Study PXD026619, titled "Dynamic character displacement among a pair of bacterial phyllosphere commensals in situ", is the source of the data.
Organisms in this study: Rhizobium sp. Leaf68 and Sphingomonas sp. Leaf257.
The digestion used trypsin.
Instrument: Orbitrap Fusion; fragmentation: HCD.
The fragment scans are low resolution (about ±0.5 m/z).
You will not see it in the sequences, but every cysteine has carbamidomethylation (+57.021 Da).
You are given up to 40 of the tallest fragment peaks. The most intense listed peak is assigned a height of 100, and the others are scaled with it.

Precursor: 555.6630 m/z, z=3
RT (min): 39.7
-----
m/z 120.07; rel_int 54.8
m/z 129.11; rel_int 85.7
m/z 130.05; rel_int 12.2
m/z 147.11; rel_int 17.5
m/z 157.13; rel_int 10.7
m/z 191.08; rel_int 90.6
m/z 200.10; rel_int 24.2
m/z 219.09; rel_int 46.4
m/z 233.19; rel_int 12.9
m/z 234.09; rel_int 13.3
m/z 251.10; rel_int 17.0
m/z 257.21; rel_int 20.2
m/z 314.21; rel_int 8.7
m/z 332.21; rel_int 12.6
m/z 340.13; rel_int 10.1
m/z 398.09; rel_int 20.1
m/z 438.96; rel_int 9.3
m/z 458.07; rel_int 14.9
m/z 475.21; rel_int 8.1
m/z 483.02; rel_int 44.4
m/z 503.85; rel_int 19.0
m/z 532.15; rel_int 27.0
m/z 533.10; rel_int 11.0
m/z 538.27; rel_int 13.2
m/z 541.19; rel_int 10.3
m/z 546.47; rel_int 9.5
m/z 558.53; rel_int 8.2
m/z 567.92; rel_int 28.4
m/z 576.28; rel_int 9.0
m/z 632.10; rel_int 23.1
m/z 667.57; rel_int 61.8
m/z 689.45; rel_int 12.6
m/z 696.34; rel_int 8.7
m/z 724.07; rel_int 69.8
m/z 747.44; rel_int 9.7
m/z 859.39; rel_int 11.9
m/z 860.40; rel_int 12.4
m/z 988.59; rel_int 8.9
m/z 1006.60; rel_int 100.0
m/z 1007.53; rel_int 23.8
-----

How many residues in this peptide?
15 residues.

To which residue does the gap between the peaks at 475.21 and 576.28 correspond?
The gap is 101.07, which matches threonine (T), residue mass 101.05.

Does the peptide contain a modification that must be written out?
No, none.

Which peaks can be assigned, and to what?
147.11 [y1], 475.21 [y4], 576.28 [y5], 689.45 [y6], 1006.60 [y9], 503.85 [y9^2], 567.92 [y10^2], 632.10 [y11^2], 667.57 [y12^2], 724.07 [y13^2], 483.02 [y13^3], 532.15 [y14^3], 219.09 [b2], 332.21 [b3], 129.11 [y1-H2O], 988.59 [y9-H2O], 314.21 [b3-H2O], 191.08 [a2], 120.07 [immonium F], 1007.53 [y9 13C]

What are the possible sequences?
AFIAKKPGYLTQTVK [0.99]

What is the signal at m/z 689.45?
The identity of the m/z 689.45 peak is y6: the last 6 residues (LTQTVK), charge 1+.

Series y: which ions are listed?
y1, y4, y5, y6, y9, y10, y11, y12, y13 and y14.

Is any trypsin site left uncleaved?
1 found, after K5.

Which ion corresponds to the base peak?
m/z 1006.60 = y9; the last 9 residues (PGYLTQTVK), charge 1+.